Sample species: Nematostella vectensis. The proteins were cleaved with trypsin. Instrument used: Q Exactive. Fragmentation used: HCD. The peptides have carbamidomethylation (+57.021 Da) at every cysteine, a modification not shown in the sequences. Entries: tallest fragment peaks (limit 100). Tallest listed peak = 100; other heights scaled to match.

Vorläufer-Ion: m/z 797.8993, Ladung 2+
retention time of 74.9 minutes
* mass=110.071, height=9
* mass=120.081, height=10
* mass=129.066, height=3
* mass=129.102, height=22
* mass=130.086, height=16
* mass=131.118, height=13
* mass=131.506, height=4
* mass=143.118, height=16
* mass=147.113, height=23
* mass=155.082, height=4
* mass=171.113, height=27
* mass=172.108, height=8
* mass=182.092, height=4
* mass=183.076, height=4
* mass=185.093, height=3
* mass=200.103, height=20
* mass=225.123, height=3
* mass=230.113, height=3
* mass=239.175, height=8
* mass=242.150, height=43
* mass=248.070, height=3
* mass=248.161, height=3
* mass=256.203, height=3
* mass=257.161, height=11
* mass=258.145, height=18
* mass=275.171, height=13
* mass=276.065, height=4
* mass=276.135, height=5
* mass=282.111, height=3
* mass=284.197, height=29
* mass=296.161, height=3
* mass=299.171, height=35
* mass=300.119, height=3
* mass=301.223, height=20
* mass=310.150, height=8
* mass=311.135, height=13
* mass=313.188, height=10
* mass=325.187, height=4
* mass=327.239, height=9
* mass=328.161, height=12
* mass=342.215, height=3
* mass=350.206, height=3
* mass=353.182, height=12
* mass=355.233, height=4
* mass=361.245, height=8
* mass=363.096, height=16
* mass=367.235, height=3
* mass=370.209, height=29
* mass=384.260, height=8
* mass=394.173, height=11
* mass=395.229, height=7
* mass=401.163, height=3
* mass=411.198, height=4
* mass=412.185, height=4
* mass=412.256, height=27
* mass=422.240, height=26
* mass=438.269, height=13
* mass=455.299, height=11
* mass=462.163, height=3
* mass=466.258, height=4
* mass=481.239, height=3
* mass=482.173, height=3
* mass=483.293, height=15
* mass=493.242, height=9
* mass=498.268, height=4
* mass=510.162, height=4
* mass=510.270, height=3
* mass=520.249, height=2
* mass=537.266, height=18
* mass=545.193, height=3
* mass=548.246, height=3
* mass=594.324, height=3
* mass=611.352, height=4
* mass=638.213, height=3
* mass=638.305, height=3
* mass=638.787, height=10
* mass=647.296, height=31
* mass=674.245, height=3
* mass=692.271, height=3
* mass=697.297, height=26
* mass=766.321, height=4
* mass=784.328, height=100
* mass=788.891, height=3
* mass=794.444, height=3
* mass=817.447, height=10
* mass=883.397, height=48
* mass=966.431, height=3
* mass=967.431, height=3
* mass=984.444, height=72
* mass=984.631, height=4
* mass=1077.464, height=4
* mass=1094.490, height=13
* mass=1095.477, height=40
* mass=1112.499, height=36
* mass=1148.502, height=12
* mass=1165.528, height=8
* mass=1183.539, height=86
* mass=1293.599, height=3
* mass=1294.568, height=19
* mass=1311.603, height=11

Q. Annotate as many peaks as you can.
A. 784.328 y6 | 1183.539 y10 | 984.444 y8 | 883.397 y7 | 242.150 internal IQ | 1095.477 y9-NH3 | 1112.499 y9 | 299.171 internal GIQ | 647.296 y11-H2O(2+) | 284.197 b3 | 370.209 internal GIQA | 171.113 b2 | 412.256 b4 | 422.240 y3 | 697.297 y5 | 147.113 y1 | 129.102 y1-H2O | 200.103 internal QA | 1294.568 y11-NH3 | 258.145 y2-NH3 | 537.266 y4 | 143.118 a2 | 363.096 internal SCD | 130.086 y1-NH3 | 483.293 b5 | 1094.490 y9-H2O | 275.171 y2 | 328.161 internal QAQ | 257.161 y2-H2O | 1311.603 y11 | 455.299 a5 | 120.081 immonium F | 313.188 internal IQA | 172.108 internal QA-CO | 384.260 a4 | 1165.528 y10-H2O | 395.229 b4-NH3 | 276.135 internal FQ | 276.065 internal CD | 766.321 y6-H2O | 510.162 internal SCDF | 611.352 b6 | 462.163 internal VSCD | 967.431 y8-H2O iso1 | 794.444 b8-NH3 | 256.203 a3 | 594.324 b6-NH3 | 966.431 y8-H2O | 788.891 precursor-H2O(2+) | 230.113 internal QT | 1293.599 y11-H2O | 248.070 internal SC | 548.246 y9-NH3(2+)

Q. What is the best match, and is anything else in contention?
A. LGIQAQTVSCDFQK - confident, 99%

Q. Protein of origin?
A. Proteasome subunit beta (NEMVEDRAFT_v1g99390, A7S085), residues 28 to 41.

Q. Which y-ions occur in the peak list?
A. y1, y2, y3, y4, y5, y6, y7, y8, y9, y10 and y11.

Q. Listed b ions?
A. b2, b3, b4, b5 and b6.

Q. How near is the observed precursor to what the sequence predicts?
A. The m/z should be 797.8983 in theory, so the error is +1.2 ppm.